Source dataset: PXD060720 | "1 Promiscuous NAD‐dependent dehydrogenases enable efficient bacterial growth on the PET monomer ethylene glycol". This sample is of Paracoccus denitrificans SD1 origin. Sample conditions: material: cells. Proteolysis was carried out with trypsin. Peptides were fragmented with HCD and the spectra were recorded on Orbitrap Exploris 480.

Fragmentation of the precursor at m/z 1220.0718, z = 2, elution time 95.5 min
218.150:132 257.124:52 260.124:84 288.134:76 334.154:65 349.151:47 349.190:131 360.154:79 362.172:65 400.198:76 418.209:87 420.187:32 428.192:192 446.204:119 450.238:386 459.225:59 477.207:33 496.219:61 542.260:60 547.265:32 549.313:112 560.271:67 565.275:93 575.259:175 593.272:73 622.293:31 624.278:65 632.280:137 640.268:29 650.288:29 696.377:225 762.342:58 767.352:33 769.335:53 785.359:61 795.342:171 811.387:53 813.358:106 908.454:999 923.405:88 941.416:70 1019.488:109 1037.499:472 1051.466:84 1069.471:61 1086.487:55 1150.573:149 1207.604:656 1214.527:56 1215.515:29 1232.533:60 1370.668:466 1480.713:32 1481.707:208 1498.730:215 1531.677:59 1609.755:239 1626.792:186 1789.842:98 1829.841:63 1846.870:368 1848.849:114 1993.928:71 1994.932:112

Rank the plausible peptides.
* TGTWFGYQQYGIEPDFVTMAK - very strong, 99%

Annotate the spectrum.
218.150 y2
349.190 y3
450.238 y4
549.313 y5
696.377 y6
908.454 y8
1037.499 y9
1150.573 y10
1207.604 y11
1370.668 y12
1498.730 y13
1626.792 y14
1789.842 y15
1846.870 y16
1993.928 y17
260.124 b3
446.204 b4
593.272 b5
650.288 b6
813.358 b7
941.416 b8
1069.471 b9
1232.533 b10
1531.677 b13
1019.488 y9-H2O
1480.713 y13-H2O
1481.707 y13-NH3
1609.755 y14-NH3
1829.841 y16-NH3
428.192 b4-H2O
575.259 b5-H2O
632.280 b6-H2O
795.342 b7-H2O
923.405 b8-H2O
1051.466 b9-H2O
1214.527 b10-H2O
1215.515 b10-NH3
418.209 a4
565.275 a5
785.359 a7
257.124 QQ internal
288.134 TW internal
334.154 WF internal
349.151 GYQ internal
360.154 PDF internal
362.172 DFV internal
420.187 YQQ internal
459.225 PDFV internal
477.207 GYQQ internal
496.219 FGYQ internal
560.271 PDFVT internal
1994.932 y17 M+1